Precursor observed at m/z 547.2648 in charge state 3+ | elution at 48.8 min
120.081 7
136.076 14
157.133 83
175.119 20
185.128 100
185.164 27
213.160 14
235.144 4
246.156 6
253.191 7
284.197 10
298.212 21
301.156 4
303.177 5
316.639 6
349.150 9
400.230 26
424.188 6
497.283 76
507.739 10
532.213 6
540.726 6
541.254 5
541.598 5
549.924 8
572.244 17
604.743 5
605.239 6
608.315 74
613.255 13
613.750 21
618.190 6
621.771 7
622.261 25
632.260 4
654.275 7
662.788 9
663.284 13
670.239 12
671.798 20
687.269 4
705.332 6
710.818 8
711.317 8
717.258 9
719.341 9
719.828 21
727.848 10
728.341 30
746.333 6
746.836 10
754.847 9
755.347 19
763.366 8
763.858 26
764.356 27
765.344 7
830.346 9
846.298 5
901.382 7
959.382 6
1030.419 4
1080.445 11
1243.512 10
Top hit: IALVYGQMNEPPGAR, carrying an aluminium ion in place of three protons (+23.958 Da) at an undetermined site
Chance of being right: 90%
Taxon: Synechocystis sp. | Precursor neutral mass: 1638.773 Da
Peak assignments:
120.081 7 ?
136.076 14 imm Y
157.133 83 a2
175.119 20 y1
185.128 100 b2
185.164 27 int(LV-CO)
213.160 14 int(LV)
235.144 4 ?
246.156 6 y2
253.191 7 ?
284.197 10 int(ALV)
298.212 21 b3
301.156 4 ?
303.177 5 y3
316.639 6 y6-H2O++
349.150 9 int(YGQ)
400.230 26 y4
424.188 6 ?
497.283 76 y5
507.739 10 ?
532.213 6 y10-NH3++
540.726 6 y10++
541.254 5 ?
541.598 5 ?
549.924 8 ?
572.244 17 ?
604.743 5 ?
605.239 6 ?
608.315 74 ?
613.255 13 y11-H2O++
613.750 21 y11-NH3++
618.190 6 ?
621.771 7 ?
622.261 25 y11++
632.260 4 ?
654.275 7 ?
662.788 9 y12-H2O++
663.284 13 y12-NH3++
670.239 12 ?
671.798 20 y12++
687.269 4 ?
705.332 6 ?
710.818 8 ?
711.317 8 ?
717.258 9 ?
719.341 9 ?
719.828 21 y13-NH3++
727.848 10 ?
728.341 30 y13++
746.333 6 ?
746.836 10 ?
754.847 9 y14-H2O++
755.347 19 y14-NH3++
763.366 8 ?
763.858 26 y14++
764.356 27 y14++ 13C
765.344 7 ?
830.346 9 ?
846.298 5 ?
901.382 7 ?
959.382 6 ?
1030.419 4 ?
1080.445 11 y10
1243.512 10 y11

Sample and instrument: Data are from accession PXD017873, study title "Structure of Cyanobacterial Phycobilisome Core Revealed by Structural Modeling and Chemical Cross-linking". The sample is from Synechocystis sp. PCC 6803 substr. GT-S. Sample details: treatment: BS3 chemical cross-linking. Proteolytic enzyme: trypsin. Instrument: Q Exactive HF.